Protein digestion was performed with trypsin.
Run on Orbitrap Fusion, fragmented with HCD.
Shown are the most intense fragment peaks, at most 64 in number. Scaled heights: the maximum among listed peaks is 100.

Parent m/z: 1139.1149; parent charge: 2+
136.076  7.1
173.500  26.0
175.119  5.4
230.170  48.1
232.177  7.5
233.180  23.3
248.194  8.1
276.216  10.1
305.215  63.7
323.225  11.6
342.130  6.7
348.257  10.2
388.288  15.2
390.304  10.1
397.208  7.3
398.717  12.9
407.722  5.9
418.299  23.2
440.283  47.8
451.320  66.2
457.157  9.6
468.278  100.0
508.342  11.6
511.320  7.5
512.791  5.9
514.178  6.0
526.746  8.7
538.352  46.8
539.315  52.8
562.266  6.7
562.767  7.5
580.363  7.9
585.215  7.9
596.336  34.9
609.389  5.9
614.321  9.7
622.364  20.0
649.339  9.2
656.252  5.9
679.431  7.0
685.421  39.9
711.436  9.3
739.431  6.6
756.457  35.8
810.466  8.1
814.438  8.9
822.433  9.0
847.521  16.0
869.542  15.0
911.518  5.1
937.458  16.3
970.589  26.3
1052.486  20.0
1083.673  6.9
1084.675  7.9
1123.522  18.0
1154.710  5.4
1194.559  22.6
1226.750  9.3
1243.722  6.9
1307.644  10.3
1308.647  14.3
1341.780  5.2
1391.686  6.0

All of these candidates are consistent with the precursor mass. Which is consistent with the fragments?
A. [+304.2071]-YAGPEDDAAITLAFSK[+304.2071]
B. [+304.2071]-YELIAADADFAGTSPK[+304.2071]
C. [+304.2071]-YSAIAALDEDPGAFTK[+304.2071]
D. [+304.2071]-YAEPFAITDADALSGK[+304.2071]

Best fit: A

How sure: very strong, 99%
Ion assignments:
468.278 b1
451.320 y1
305.215 intact tag
539.315 b2
440.283 a1
538.352 y2
685.421 y3
756.457 y4
596.336 b3
970.589 y6
1194.559 b9
1052.486 b7
1123.522 b8
937.458 b6
869.542 y5
1308.647 b10 M+1
1307.644 b10
457.157 internal PEDD
822.433 b5
1084.675 y7 M+1
511.320 a2
136.076 imm(Y)
1083.673 y7
342.130 internal PED
739.431 y4-NH3
1154.710 y8